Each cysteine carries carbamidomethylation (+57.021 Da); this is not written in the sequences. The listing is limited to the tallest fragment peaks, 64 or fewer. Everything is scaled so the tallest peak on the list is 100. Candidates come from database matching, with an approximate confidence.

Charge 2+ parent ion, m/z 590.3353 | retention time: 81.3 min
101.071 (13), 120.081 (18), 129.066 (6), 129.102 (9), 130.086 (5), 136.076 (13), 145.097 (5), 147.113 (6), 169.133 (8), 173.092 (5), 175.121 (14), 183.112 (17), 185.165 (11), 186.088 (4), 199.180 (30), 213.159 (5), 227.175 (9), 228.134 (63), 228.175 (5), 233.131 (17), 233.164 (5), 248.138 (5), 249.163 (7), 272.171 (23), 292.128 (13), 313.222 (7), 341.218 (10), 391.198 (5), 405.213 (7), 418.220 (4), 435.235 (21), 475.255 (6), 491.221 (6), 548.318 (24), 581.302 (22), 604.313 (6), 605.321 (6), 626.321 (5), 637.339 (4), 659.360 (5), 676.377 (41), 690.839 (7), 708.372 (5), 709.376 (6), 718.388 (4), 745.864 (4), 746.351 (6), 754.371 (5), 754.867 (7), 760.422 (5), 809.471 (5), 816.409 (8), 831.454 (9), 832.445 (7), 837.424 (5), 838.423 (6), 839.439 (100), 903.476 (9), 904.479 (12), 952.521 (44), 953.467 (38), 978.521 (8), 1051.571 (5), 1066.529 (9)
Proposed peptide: GAVIYQIYPR, good
Modifications: none; Formula: C56H86N14O14; Monoisotopic mass: 1178.6448 Da; Explained intensity: 51%; Backbone bonds with an ion: 8 of 9; Order not fixed by the main ion series: G1-A2
Marked peaks: y1 at 175.12; y2 at 272.17; y3 at 435.24; y4 at 548.32; y5 at 676.38; y6 at 839.44; y7 at 952.52; b2 at 129.07; b3 at 228.13; b4 at 341.22; a2 at 101.07; a4 at 313.22; internal VI-CO at 185.17; internal VI at 213.16; internal YQ at 292.13; internal IYQ at 405.21; Y immonium at 136.08

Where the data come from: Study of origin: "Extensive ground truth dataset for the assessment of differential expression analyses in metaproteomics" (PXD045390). Cleaved with trypsin. The spectra come from Orbitrap Exploris 480, and fragmentation was by HCD.